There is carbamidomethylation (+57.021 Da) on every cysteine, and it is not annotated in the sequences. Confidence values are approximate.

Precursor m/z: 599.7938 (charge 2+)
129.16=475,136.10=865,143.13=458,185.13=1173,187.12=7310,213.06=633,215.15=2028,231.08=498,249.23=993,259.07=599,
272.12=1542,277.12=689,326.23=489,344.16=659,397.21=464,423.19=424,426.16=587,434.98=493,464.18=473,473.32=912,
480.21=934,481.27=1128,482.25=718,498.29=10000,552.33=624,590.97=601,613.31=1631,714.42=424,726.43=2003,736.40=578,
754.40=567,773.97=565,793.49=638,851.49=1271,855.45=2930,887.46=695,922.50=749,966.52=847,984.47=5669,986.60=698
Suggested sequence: TLEELDPESR(+10.01), secure, 99%
Modified residues: a heavy SILAC label on R10
Molecular formula: C43[13C]6H81N9[15N]4O21
Calculated mass: 1197.5753 Da
Protein match: Large ribosomal subunit protein mL54 (MRPL54, Q6P161)
Taxon: Homo sapiens
Residues whose order the peaks leave open: T1-L2, P7-E8
Fragment matches:
129.16=475 "none",136.10=865 "none",143.13=458 "none",185.13=1173 "y1",187.12=7310 "a2",213.06=633 "none",215.15=2028 "b2",231.08=498 "none",249.23=993 "none",259.07=599 "none",
272.12=1542 "y2",277.12=689 "none",326.23=489 "b3-H2O",344.16=659 "b3",397.21=464 "none",423.19=424 "none",426.16=587 "none",434.98=493 "none",464.18=473 "none",473.32=912 "b4",
480.21=934 "y4-H2O",481.27=1128 "y4-NH3",482.25=718 "none",498.29=10000 "y4",552.33=624 "none",590.97=601 "precursor-H2O++",613.31=1631 "y5",714.42=424 "none",726.43=2003 "y6",736.40=578 "none",
754.40=567 "none",773.97=565 "none",793.49=638 "none",851.49=1271 "none",855.45=2930 "y7",887.46=695 "none",922.50=749 "none",966.52=847 "y8-H2O",984.47=5669 "y8",986.60=698 "none"

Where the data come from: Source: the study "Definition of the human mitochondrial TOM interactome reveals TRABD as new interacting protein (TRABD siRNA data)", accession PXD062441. Sample species: Homo sapiens. Conditions of this sample: strain: HEK293 Flp-In T-REx; material: whole cell lysate; medium: SILAC DMEM high glucose with 10% dialyzed FBS; time: 72 h after siRNA transfection; silac mix: TRABD siRNA versus non-targeting siRNA. Protein cleavage by trypsin. Instrument: Orbitrap Ascend, HCD. Expect fragment mass errors of up to 0.5 m/z.